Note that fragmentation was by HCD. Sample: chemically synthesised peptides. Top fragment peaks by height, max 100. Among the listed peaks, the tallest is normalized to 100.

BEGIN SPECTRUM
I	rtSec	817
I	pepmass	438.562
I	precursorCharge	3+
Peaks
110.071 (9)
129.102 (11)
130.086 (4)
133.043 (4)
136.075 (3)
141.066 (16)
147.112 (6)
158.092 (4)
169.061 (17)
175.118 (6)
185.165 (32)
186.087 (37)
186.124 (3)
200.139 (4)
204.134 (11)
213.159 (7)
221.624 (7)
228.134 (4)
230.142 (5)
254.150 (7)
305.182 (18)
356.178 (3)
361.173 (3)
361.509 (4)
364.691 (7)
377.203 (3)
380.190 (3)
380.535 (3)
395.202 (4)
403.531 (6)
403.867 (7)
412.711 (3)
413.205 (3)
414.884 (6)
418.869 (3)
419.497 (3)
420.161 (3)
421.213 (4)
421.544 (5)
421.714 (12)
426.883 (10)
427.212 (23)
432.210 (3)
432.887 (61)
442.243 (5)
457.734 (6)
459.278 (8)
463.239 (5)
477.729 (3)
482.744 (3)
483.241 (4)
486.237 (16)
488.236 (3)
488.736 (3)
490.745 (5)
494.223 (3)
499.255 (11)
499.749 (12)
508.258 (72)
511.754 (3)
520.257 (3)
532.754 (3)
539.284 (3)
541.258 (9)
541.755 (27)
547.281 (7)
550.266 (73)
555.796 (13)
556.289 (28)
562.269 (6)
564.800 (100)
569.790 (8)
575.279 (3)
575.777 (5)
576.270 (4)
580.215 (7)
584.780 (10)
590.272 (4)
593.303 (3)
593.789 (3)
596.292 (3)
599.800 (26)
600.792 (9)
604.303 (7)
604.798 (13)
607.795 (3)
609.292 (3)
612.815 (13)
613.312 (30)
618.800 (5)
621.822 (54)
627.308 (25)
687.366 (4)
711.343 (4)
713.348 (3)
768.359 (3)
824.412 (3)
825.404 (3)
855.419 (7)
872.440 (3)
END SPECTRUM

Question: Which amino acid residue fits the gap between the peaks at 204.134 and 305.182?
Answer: The two peaks differ by 101.048; this matches threonine (T), residue mass 101.048.

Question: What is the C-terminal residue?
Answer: K = lysine.

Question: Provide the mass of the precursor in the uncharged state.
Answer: 1312.664 Da, where the mass equals 3 times (m/z − 1.00728).

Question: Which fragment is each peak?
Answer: immonium H = 110.07, y1-18 = 129.10, y1-17 = 130.09, y1 = 147.11, a2 = 158.09, b2-17 = 169.06, b2 = 186.09, y2-18 = 186.12, int. NI-28 = 200.14, y2 = 204.13, y4^2 = 221.62, int. NI = 228.13, y3 = 305.18, y11^3 = 414.88, p-17^3 = 432.89, y4 = 442.24, y8^2 = 457.73, y9-18^2 = 499.26, y9-17^2 = 499.75, y9^2 = 508.26, y10-18^2 = 555.80, y5 = 556.29, y10^2 = 564.80, b11-18^2 = 575.28, b11-17^2 = 575.78, y11-18^2 = 612.82, y11-17^2 = 613.31, y11^2 = 621.82, b6 = 687.37, b8-17 = 855.42, b8 = 872.44

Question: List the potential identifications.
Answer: ANITRMANHTGK (0.99)